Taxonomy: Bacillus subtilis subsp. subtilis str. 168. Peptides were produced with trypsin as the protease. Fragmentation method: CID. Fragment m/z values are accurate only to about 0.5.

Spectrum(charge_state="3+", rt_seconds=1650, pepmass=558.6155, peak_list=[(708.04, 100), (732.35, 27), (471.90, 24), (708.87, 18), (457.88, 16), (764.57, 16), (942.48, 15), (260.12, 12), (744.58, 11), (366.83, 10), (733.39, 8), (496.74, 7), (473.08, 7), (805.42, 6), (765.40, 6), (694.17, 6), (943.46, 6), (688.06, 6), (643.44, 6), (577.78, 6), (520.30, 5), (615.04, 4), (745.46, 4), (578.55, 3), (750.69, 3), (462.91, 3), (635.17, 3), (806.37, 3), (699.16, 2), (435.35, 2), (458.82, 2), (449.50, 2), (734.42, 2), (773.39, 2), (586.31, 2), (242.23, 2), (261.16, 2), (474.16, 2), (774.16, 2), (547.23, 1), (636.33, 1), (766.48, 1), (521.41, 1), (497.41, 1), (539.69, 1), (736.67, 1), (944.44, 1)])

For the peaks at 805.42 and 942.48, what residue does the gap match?
The residue matching the gap of 137.06 is histidine (H), residue mass 137.06.

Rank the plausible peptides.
{"GELTRTFHPDMEIK": "99%"}

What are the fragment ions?
260.12 is y2+, 366.83 is y6++, 435.35 is y7++, 471.90 is b8++, 577.78 is b10++, 643.44 is b11++, 688.06 is y11++, 708.04 is b12++, 732.35 is y6+, 733.39 is y6+ isotope, 744.58 is y12++, 764.57 is b13++, 805.42 is b7+, 806.37 is b7+ isotope, 942.48 is b8+, 943.46 is b8+ isotope